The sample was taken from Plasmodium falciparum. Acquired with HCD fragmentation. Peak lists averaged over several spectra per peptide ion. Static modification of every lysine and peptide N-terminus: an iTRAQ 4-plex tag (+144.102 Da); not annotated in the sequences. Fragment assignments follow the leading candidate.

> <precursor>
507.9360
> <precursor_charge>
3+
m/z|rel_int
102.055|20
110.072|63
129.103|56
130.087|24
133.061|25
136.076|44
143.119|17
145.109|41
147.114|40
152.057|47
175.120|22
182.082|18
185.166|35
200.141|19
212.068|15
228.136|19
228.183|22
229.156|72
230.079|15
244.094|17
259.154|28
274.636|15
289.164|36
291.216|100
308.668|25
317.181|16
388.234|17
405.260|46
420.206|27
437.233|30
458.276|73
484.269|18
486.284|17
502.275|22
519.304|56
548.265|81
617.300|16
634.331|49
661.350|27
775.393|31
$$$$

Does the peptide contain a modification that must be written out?
Yes, the peptide bears oxidation on M1.

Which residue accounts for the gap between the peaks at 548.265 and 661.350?
Here the gap is 113.085, a match for leucine or isoleucine (L/I) with its residue mass of 113.084.

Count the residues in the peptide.
10 amino acid residues.

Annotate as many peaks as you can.
145.11 is whole tag, 291.22 is y1, 308.67 is y4-H2O^2+, 388.23 is y2-NH3, 405.26 is y2, 420.21 is b2, 484.27 is b3-CH4SO, 519.30 is y3, 548.27 is b3, 617.30 is y4-NH3, 634.33 is y4, 661.35 is b4, 775.39 is b5

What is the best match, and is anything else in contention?
M[Oxidation]QQINIDNNK
Confidence in the match: 0.99

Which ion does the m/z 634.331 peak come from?
At m/z 634.331: y4, corresponding to the last 4 residues (DNNK), charge 1+.

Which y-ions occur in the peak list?
y1, y2, y3 and y4.

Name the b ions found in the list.
b2, b3, b4 and b5.